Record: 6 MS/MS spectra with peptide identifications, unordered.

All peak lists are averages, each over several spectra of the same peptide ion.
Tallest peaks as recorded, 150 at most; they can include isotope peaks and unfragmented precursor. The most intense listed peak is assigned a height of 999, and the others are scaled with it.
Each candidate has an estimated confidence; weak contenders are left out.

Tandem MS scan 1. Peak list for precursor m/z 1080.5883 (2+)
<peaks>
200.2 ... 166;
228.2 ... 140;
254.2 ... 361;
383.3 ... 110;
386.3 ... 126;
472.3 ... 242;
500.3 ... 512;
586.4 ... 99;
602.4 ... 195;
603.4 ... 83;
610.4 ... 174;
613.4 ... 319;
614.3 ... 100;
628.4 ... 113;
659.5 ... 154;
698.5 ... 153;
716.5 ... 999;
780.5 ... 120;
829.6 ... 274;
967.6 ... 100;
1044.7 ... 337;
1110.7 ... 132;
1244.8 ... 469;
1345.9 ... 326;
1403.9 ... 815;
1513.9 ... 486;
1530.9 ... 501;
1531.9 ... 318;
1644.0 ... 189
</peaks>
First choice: LTGMNLQGTLSNTIGQLSALK [probable]
Fragment annotation: b3-H2O 254.2, b4-NH3 386.3, b5-NH3 500.3, a6 602.4, b6-NH3 613.4, b6-NH3 13C 614.3, y6 659.5, y7-H2O 698.5, y7 716.5, y8 829.6, y10 1044.7, y12 1244.8, y13 1345.9, y15-NH3 1513.9, y15 1530.9, y15 13C 1531.9, y16 1644.0

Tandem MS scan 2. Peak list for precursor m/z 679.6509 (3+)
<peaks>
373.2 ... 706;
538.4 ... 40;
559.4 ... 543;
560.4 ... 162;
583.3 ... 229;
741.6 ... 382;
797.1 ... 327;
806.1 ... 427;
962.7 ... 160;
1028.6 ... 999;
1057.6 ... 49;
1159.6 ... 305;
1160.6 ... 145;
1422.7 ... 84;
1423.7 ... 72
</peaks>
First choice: LEAIEGAGHMPQEDWPEK [probable]
Fragment annotation: y3 373.2, b5-H2O 538.4, y4 559.4, y4 13C 560.4, y13++ 741.6, y14-H2O++ 797.1, y14++ 806.1, y17++ 962.7, y8 1028.6, y9 1159.6, y9 13C 1160.6

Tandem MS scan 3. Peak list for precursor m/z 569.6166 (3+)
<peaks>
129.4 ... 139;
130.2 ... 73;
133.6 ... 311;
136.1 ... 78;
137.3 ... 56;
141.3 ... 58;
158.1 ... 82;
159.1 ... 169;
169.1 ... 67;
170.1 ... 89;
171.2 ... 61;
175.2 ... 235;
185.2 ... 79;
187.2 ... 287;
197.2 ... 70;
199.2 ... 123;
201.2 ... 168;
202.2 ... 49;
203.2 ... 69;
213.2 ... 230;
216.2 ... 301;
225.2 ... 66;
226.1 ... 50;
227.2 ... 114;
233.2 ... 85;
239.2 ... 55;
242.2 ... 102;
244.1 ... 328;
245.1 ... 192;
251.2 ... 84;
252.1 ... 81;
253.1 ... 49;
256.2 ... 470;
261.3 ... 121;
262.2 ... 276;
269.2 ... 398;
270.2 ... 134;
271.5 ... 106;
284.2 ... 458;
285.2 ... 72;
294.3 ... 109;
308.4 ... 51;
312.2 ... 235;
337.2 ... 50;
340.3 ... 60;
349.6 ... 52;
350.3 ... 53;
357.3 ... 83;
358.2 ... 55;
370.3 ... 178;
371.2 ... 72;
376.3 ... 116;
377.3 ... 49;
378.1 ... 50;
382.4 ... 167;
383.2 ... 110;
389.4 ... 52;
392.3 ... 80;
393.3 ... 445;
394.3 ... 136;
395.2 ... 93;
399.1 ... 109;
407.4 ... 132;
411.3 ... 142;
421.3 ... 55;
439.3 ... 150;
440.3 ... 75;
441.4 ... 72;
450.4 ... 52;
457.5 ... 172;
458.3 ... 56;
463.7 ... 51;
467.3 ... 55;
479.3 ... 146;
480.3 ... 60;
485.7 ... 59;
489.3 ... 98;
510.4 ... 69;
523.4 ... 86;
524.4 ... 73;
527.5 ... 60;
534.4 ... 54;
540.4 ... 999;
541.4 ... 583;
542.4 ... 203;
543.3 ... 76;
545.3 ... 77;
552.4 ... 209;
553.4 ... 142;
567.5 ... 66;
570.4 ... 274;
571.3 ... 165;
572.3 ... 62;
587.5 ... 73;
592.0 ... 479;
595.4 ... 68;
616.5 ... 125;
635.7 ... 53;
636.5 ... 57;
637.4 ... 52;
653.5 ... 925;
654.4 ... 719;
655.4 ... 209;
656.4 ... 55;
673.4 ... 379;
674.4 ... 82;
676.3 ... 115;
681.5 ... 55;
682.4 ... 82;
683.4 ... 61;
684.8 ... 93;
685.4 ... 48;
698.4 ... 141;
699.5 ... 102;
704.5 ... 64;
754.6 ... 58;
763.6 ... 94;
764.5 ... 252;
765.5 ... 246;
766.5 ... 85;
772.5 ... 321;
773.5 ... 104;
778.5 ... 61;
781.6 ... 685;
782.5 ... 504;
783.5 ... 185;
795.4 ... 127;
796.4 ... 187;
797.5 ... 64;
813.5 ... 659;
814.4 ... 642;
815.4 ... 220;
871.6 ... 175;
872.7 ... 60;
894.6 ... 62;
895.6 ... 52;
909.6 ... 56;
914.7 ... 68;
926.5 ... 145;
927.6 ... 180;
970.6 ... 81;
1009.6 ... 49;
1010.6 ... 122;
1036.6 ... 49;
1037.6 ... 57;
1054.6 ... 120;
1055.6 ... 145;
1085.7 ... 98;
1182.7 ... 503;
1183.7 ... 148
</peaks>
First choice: MHTSLQDLQLFMSR [confident]
Fragment annotation: y1 175.2, b2-H2O 251.2, y2 262.2, b2 269.2, b3 370.3, y3-NH3 376.3, y3 393.3, y3 13C 394.3, b7++ 407.4, b4-H2O 439.3, y4-NH3 523.4, y4 540.4, b5-H2O 552.4, y5 653.5, b6 698.4, y6-NH3 764.5, y6 781.6, b7-H2O 795.4, b7 813.5, y7 894.6, b8 926.5, y8 1009.6, b9-H2O 1036.6, b9 1054.6

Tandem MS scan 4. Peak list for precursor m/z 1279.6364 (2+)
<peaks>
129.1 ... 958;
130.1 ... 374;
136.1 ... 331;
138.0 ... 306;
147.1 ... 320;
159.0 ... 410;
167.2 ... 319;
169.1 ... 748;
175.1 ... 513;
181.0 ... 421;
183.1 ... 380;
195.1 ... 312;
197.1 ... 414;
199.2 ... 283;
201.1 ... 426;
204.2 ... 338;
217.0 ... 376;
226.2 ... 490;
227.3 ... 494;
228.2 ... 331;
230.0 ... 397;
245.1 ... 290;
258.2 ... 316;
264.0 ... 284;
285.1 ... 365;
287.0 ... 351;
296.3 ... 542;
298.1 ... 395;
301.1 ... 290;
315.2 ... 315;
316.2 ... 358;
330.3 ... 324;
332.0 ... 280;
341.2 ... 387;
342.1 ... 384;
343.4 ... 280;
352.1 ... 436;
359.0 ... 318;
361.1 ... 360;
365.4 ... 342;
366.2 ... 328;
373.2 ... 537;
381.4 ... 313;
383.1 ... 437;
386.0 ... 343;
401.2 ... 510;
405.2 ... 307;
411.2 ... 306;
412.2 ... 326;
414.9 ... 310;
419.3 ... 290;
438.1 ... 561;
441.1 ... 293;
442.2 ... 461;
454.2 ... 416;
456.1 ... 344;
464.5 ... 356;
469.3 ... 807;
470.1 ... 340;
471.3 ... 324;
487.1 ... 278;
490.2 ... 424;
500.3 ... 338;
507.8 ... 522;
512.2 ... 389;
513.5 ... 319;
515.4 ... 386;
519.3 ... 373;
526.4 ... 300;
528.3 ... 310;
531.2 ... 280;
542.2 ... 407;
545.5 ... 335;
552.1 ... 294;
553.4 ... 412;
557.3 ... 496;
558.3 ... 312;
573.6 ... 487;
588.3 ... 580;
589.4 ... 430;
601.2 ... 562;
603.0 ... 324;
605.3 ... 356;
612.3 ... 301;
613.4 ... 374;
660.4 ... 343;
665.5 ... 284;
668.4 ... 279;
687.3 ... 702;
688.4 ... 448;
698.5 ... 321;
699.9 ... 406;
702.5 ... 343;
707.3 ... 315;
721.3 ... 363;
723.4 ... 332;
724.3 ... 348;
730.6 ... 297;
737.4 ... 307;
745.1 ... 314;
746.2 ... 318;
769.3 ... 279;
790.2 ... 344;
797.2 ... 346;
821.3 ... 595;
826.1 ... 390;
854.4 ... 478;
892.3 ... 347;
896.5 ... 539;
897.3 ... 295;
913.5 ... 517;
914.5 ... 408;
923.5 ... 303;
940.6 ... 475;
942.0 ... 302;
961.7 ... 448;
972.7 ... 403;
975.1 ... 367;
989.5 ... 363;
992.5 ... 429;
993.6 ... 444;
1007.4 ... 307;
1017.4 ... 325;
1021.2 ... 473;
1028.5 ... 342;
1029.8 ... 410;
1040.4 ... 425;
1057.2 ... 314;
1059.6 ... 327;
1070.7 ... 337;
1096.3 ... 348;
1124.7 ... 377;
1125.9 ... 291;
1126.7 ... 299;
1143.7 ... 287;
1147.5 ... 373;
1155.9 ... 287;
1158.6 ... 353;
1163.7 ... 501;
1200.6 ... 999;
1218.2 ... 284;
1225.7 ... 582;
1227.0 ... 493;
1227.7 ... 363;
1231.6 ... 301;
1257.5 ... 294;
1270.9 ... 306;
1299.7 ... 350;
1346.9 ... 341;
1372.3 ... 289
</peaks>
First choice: MTEEIGEQVQ(+0.98)IVGDDLLVTNPTR [probable]; alternatively MTEEIGEQ(+0.98)VQIVGDDLLVTNPTR [unlikely]
Fragment annotation (first sequence): y1 175.1, y3 373.2, y4 487.1, y5 588.3, y6 687.3, b7 790.2, y8 913.5, b9 1017.4, y9 1028.5, y10 1143.7, y11 1200.6, p-H2O++ 1270.9, y12 1299.7

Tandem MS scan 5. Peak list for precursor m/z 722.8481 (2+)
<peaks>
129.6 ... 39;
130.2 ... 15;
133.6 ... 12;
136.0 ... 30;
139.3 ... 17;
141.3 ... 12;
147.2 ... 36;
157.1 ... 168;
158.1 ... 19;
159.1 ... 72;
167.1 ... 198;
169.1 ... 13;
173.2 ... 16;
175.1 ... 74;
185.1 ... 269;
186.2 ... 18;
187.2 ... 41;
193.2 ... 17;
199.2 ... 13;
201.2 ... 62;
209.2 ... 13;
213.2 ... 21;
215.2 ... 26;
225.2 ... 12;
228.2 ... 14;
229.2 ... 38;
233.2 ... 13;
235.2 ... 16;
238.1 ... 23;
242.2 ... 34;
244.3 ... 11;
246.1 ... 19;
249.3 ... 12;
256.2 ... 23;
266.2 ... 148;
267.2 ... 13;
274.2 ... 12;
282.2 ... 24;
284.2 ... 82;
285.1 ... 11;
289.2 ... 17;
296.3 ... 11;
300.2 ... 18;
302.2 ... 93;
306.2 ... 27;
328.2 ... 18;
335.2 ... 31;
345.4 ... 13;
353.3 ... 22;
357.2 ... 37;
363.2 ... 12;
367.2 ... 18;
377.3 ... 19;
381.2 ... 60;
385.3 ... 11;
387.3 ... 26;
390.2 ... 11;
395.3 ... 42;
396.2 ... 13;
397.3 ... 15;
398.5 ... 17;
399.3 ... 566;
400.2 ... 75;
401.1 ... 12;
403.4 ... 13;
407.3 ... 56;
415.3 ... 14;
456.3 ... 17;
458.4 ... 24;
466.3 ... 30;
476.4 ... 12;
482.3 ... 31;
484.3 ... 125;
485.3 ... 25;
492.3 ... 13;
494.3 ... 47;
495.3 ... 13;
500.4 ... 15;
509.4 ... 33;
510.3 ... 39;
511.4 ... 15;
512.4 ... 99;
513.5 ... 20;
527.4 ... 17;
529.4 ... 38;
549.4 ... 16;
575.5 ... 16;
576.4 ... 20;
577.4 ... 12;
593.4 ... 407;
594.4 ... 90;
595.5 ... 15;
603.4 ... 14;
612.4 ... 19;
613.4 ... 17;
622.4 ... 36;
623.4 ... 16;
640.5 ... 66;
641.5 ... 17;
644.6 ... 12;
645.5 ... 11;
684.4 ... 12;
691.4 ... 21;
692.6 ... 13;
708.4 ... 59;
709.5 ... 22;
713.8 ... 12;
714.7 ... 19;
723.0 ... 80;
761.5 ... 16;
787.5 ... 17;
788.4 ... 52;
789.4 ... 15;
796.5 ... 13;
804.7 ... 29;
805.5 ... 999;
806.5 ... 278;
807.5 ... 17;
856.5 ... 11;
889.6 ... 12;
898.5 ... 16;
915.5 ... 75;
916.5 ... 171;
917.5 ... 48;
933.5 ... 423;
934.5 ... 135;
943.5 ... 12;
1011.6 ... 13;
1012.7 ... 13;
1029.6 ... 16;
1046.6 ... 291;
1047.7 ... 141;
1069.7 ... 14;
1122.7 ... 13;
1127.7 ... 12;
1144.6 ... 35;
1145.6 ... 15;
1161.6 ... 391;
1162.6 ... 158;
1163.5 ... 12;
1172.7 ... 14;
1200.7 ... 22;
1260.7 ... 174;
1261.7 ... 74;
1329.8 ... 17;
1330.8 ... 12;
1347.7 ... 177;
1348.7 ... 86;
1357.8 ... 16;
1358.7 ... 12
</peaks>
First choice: PSVDIQPDWTMR [confident]
Fragment annotation: a2 157.1, W immonium 159.1, b2-H2O 167.1, y1 175.1, b2 185.1, a3 256.2, b3-H2O 266.2, b3 284.2, y2 306.2, b4-H2O 381.2, b4 399.3, b4 13C 400.2, y3 407.3, a5 484.3, b5-H2O 494.3, b5-H2O 13C 495.3, b5 512.4, b5 13C 513.5, y4-NH3 576.4, y4 593.4, y4 13C 594.4, b6-H2O 622.4, b6 640.5, b6 13C 641.5, y5-NH3 691.4, y5 708.4, y6-NH3 788.4, y6-NH3 13C 789.4, y6 805.5, y6 13C 806.5, y7-H2O 915.5, y7-NH3 916.5, y7-NH3 13C 917.5, y7 933.5, y7 13C 934.5, y8 1046.6, y8 13C 1047.7, y9-NH3 1144.6, y9-NH3 13C 1145.6, y9 1161.6, y9 13C 1162.6, y10 1260.7, y10 13C 1261.7, y11 1347.7, y11 13C 1348.7

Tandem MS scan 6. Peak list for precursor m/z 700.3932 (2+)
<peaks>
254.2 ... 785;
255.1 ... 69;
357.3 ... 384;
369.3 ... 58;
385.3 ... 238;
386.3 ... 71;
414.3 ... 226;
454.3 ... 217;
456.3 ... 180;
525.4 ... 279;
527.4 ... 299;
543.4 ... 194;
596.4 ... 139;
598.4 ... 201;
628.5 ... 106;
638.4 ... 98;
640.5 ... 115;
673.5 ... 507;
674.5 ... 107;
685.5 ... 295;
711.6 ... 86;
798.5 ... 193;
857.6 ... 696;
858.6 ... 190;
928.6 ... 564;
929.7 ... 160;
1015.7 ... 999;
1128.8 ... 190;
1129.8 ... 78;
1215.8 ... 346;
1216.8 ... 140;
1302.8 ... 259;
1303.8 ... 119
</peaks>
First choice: PSSLSALAAAEAIAK [confident]
Fragment annotation: b3-H2O 254.2, a4 357.3, b4 385.3, b4 13C 386.3, b5-H2O 454.3, b6-H2O 525.4, b6 543.4, b7-H2O 638.4, y7 673.5, y7 13C 674.5, b9 798.5, y9 857.6, y9 13C 858.6, y10 928.6, y10 13C 929.7, y11 1015.7, y12 1128.8, y12 13C 1129.8, y13 1215.8, y13 13C 1216.8, y14 1302.8, y14 13C 1303.8

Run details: The sample comes from Zea mays. Precursor fragmentation: HCD. Low-resolution MS/MS; allow 0.5 m/z on fragment masses.